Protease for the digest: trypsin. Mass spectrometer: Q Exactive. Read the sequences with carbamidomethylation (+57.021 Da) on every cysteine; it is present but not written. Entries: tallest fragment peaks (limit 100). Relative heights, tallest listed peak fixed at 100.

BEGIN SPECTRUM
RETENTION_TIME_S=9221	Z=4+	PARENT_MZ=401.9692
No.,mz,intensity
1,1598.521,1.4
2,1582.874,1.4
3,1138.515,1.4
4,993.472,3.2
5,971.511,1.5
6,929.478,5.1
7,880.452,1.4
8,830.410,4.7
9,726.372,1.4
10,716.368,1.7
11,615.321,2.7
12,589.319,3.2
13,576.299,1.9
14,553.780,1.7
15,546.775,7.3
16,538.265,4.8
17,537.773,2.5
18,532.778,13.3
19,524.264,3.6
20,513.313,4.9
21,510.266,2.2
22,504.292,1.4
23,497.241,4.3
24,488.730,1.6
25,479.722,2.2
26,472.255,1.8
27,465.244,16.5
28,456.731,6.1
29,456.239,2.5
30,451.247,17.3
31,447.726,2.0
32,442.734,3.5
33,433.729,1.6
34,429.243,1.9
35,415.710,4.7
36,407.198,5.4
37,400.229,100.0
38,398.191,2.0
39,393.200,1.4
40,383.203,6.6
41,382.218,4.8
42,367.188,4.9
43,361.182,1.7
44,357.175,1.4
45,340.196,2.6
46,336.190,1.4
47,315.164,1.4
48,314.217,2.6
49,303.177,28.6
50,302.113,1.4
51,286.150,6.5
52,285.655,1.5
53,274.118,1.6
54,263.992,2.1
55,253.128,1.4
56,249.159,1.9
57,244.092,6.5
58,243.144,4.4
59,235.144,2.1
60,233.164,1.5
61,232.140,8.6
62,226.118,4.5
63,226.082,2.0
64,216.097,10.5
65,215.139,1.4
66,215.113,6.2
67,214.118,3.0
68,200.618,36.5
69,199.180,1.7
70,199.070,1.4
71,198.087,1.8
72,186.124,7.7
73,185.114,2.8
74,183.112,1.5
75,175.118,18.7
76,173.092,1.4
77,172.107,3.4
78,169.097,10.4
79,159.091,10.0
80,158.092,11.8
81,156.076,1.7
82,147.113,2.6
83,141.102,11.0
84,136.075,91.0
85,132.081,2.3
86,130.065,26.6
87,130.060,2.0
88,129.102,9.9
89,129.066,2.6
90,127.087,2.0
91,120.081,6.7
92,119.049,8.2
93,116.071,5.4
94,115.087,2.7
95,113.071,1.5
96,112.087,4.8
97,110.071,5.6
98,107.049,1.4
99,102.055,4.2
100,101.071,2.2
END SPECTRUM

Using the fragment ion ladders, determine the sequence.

Precursor neutral mass is 1603.848 Da (m/z 401.9692, charge state 4+).

y series, C-terminal residue first, counted from water plus a proton (19.018):
y1 175.118: +156.100 = R
y2 232.140: +57.022 = G
y3 303.177: +71.037 = A
y4 400.229: +97.052 = P
y5 513.313: +113.084 = L/I
Step from the last y ion to MH+: 1091.54 = a gap that this step does not resolve

b-ion ladder, read starting at the N-terminus, from a single proton (1.007):
b2 186.124: +185.117 = a mass that would fit G + K
b3 314.217: +128.093 = K
b4 429.243: +115.026 = D
b5 615.321: +186.078 = W
b6 716.368: +101.047 = T
b7 830.410: +114.042 = N
b8 929.478: +99.068 = V

From b 929.478, y 513.313 and the neutral mass: 163.07 = Y

The steps fix <185.117>KDWTNVYLPAGR, where a mass stands for residues that they leave open. Any L could be I.

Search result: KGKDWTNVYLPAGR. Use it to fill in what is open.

185.117 = KG (calculated 185.116)
Its calculated mass is 1603.847 Da, and the precursor gives 1603.848.

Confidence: 99%
Peaks accounted for: 101.071 [internal-AG-CO] | 112.087 [immonium R-NH3] | 129.066 [internal-AG] | 136.075 [immonium Y] | 158.092 [y1-NH3] | 159.091 [immonium W] | 169.097 [b2-NH3] | 175.118 [y1] | 186.124 [b2] | 198.087 [internal-TN-H2O] | 200.618 [y4^2+] | 214.118 [internal-NV] | 215.113 [y2-NH3] | 216.097 [internal-TN] | 226.118 [internal-PAG] | 232.140 [y2] | 274.118 [internal-DW-CO] | 286.150 [y3-NH3] | 302.113 [internal-DW] | 303.177 [y3] | 314.217 [b3] | 315.164 [internal-TNV] | 382.218 [y4-H2O] | 383.203 [y4-NH3] | 400.229 [y4] | 407.198 [b7-NH3^2+] | 415.710 [b7^2+] | 429.243 [b4] | 456.239 [b8-H2O^2+] | 456.731 [b8-NH3^2+] | 465.244 [b8^2+] | 513.313 [y5] | 537.773 [b9-H2O^2+] | 538.265 [b9-NH3^2+] | 546.775 [b9^2+] | 615.321 [b5] | 716.368 [b6] | 830.410 [b7] | 929.478 [b8]